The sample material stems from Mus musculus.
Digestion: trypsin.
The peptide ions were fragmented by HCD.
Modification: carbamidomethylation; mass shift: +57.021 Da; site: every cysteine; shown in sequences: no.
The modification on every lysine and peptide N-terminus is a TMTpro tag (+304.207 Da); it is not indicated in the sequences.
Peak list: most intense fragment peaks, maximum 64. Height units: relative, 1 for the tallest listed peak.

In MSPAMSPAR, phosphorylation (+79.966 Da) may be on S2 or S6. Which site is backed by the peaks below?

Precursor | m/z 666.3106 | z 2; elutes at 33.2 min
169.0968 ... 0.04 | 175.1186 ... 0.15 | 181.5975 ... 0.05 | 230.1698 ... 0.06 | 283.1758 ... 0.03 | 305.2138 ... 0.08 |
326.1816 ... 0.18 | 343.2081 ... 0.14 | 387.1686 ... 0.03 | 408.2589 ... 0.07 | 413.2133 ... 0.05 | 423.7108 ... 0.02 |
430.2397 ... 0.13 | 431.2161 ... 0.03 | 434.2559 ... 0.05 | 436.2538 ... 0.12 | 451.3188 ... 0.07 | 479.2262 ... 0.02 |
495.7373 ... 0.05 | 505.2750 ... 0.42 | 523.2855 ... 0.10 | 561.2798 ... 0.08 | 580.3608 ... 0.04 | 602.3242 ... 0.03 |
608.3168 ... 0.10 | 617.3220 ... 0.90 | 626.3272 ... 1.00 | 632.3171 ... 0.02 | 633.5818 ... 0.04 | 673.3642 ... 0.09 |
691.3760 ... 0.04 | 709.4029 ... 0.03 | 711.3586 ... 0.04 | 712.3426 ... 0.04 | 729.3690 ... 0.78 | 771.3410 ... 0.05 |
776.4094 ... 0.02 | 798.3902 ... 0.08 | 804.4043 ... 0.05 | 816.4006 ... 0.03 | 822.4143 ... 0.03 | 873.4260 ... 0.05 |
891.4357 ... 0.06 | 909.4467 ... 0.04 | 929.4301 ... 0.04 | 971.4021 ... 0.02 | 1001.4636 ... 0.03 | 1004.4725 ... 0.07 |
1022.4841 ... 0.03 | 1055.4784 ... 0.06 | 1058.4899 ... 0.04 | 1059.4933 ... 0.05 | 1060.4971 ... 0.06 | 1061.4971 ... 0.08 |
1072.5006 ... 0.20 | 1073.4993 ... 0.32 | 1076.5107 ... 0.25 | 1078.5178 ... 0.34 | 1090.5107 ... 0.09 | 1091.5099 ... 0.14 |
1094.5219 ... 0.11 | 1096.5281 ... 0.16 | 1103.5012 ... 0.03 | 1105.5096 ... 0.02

The modified site is S2, giving MS(ph)PAMSPAR. Placement on S2 fits y4 at 430.2397, y5 at 561.2798 and y7 at 729.3690; placement on S6 does not.

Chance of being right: 0.99
Marked peaks:
617.32 p-H3PO4++
729.37 y7
505.28 b2-H3PO4
326.18 y3-NH3
175.12 y1
343.21 y3
430.24 y4
436.25 b1
673.36 b4-H3PO4
798.39 y8-H3PO4
305.21 tag ion
561.28 y5
408.26 a1
891.44 b6-H3PO4
413.21 y4-NH3
804.40 b5-H3PO4
771.34 b4
711.36 y7-H2O
712.34 y7-NH3
169.10 internal PA
602.32 b3-H3PO4
387.17 internal PAMS
971.40 b6-H2O
632.32 y6